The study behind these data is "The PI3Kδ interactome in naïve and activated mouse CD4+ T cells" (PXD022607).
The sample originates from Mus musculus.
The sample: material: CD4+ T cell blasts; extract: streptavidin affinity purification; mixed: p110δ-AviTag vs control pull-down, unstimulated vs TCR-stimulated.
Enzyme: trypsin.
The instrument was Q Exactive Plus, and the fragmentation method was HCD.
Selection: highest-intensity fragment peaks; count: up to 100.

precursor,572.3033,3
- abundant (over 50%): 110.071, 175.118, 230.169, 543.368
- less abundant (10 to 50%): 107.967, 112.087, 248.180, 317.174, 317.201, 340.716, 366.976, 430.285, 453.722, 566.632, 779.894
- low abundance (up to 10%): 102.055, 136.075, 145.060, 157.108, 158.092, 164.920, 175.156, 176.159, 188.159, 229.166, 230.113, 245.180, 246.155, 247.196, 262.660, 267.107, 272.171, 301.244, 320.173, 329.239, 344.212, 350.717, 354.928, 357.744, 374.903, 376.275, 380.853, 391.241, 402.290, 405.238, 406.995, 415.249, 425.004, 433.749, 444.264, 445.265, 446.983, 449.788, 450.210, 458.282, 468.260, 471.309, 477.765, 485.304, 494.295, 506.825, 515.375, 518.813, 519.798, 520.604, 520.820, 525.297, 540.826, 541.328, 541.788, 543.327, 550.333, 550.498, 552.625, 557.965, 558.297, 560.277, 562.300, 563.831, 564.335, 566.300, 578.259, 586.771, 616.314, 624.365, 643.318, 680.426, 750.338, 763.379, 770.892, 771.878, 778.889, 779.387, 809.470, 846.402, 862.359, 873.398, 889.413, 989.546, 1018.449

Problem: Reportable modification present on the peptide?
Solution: Yes. The peptide carries the following: a TMT 6/10/11-plex tag on the N-terminus.

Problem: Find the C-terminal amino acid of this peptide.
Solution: Arginine (R)

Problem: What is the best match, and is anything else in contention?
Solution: [TMT6plex]-SLLHEGSESTNRR (99%)

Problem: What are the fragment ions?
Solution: Imm-E = 102.055; Imm-H = 110.071; Imm-R-NH3 = 112.087; int. GS = 145.060; y1-H2O = 157.108; y1-NH3 = 158.092; y1 = 175.118; intact tag = 230.169; int. HE = 267.107; y5++ = 317.174; b1 = 317.201; b4++ = 340.716; a2 = 402.290; b5++ = 405.238; b2 = 430.285; b6++ = 433.749; y3 = 445.265; y8++ = 453.722; b7-H2O++ = 468.260; a3 = 515.375; b8++ = 541.788; b3 = 543.368; precursor-H2O+++ = 566.300; precursor-NH3+++ = 566.632; y10-NH3++ = 578.259; y10++ = 586.771; y5-NH3 = 616.314; y11++ = 643.318; b4 = 680.426; b12++ = 770.892; b5 = 809.470; y8-NH3 = 889.413; y9-NH3 = 1018.449

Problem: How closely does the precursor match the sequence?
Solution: Since the calculated m/z is 572.3060, the error works out to -4.7 ppm.

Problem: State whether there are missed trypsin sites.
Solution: 1 skipped, after R12.

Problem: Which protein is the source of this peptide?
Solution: Phosphatidylinositol 3,4,5-trisphosphate 5-phosphatase 1 (Inpp5d, Q9ES52), residues 284 to 296.